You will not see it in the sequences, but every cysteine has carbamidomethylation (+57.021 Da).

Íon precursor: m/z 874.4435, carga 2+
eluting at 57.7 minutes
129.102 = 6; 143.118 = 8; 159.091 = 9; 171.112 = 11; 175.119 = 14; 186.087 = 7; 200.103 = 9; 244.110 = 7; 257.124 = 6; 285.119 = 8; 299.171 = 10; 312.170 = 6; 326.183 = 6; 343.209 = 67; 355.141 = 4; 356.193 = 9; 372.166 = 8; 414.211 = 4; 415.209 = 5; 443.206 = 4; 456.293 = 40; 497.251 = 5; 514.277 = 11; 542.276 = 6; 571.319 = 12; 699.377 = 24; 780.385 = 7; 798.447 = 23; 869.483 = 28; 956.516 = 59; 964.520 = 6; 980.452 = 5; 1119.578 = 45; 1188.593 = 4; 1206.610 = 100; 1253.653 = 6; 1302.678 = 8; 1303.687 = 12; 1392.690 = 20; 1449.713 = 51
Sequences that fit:
1. VAQGWSYSAVQDIPAR 0.99
Modified residues: none; Theoretical neutral mass: 1746.8689 Da; Explained intensity: 89%; Protein match: Ryanodine receptor 1 (Ryr1, E9PZQ0)
Matched peaks: y11 1206.61 | y3 343.21 | y9 956.52 | y13 1449.71 | y10 1119.58 | y4 456.29 | y8 869.48 | y6 699.38 | y7 798.45 | y12 1392.69 | y1 175.12 | y5 571.32 | a5 514.28 | b2 171.11 | b3 299.17 | b4 356.19 | int AQ 200.10 | W immonium 159.09 | a2 143.12 | int QGW 372.17 | int QG 186.09 | int GW 244.11 | y14-H2O^2 780.39 | y3-NH3 326.18 | b5 542.28 | int AQG 257.12 | int AQGW 443.21 | y11-H2O 1188.59

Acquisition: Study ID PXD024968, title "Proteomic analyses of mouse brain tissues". The sample originates from Mus musculus. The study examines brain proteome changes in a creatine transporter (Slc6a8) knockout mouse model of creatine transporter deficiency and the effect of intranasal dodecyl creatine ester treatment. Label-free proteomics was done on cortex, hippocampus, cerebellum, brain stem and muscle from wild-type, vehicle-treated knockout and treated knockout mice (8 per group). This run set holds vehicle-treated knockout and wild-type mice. Proteolysis: trypsin. Mass spectrometer: Q Exactive HF. Fragmentation method: HCD.